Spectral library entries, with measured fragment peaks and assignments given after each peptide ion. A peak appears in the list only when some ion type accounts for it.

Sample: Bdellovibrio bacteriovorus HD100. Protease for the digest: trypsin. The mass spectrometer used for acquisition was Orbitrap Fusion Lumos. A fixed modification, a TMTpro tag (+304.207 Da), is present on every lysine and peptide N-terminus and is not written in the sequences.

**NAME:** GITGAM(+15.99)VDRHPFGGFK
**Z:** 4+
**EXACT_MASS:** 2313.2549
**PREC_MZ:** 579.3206
217.133 0.30 int(PF-CO)
245.129 0.08 int(PF)
299.698 0.07 y2++
302.149 0.07 int(PFG)
305.214 0.17 intact tag
362.237 0.22 b1
447.326 0.10 a2
451.319 1.00 y1
475.319 0.36 b2
478.780 0.19 y6++
576.367 0.18 b3
598.389 0.22 y2
611.330 0.30 b9++
611.830 0.33 b9++ iso1
625.359 0.18 y8++
633.386 0.55 b4
655.410 0.27 y3
679.862 0.79 b10++
704.427 0.26 b5
712.429 0.85 y4
732.407 0.16 y10++
859.499 0.17 y5
//
Estimated probability: 99%